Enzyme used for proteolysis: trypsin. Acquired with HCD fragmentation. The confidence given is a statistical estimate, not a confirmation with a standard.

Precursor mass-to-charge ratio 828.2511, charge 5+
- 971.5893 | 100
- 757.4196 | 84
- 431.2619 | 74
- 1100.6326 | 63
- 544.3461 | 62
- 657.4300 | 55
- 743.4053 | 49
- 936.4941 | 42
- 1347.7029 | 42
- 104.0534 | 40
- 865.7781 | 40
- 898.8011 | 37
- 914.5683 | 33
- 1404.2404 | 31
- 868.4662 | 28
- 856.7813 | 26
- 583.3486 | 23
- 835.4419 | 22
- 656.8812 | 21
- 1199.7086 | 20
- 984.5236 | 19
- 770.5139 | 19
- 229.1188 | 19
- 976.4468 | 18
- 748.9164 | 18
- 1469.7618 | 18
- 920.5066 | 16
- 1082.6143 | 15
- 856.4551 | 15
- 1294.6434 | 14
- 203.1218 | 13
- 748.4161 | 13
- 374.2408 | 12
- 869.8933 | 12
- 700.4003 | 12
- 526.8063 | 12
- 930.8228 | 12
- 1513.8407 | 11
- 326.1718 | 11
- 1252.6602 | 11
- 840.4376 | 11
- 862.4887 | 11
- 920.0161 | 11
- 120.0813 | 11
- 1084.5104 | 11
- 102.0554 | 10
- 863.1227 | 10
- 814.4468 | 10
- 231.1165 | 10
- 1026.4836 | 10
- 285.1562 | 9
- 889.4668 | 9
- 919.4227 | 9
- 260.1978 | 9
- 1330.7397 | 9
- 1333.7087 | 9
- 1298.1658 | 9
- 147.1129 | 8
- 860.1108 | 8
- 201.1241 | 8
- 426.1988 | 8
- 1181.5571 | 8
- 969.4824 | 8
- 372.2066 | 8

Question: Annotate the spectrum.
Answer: 971.5893 y10, 757.4196 b13 2+, 431.2619 y4, 1100.6326 y11, 544.3461 y5, 657.4300 y6, 936.4941 b24 3+, 1347.7029 b23 2+, 104.0534 M immonium, 865.7781 b22 3+, 898.8011 b23 3+, 914.5683 y9, 1404.2404 b24 2+, 583.3486 b10 2+, 656.8812 b11 2+, 1199.7086 y12, 984.5236 b17 2+, 770.5139 y7, 229.1188 internal-LD, 748.9164 b13-H2O 2+ M+1, 1469.7618 b25 2+, 1082.6143 y11-H2O, 203.1218 internal-MV-CO, 748.4161 b13-H2O 2+, 374.2408 y3, 700.4003 b12 2+, 526.8063 b9 2+, 1513.8407 b13, 326.1718 internal-PLD, 862.4887 b15 2+, 120.0813 F immonium, 102.0554 E immonium, 231.1165 internal-MV, 285.1562 internal-LGN, 260.1978 y2, 1330.7397 y13, 1298.1658 b22 2+, 147.1129 y1, 201.1241 internal-LD-CO

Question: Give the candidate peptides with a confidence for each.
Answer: VRKPVNVQMLFSNPLDEPVRDC[+57.0215]VLMVEGSGLLLGNLK, confident, 99%

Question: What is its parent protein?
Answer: Protein-glutamine gamma-glutamyltransferase E (TGM3, Q08188), residues 607 to 643.